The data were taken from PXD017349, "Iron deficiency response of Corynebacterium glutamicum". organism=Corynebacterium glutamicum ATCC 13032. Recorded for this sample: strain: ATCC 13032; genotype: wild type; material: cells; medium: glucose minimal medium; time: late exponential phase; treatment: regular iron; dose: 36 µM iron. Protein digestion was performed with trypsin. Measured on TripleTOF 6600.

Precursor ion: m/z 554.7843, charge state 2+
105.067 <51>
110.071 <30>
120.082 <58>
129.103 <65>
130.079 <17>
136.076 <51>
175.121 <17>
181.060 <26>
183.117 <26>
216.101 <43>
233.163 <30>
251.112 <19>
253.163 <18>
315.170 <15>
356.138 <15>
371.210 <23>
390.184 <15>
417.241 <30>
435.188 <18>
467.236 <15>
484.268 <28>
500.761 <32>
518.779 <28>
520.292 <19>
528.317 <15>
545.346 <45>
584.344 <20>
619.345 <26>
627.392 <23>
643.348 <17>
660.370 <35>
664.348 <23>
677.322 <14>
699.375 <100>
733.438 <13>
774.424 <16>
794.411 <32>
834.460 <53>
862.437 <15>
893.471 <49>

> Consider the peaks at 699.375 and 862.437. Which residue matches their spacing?
Gap 163.062: tyrosine (Y), residue mass 163.063.

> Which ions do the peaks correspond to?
{"794.411": "y6", "893.471": "y7", "216.101": "b2", "315.170": "b3", "584.344": "b5", "699.375": "b6", "862.437": "b7", "136.076": "Y immonium"}

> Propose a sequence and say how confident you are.
1) SQVLRDYLD [0.99]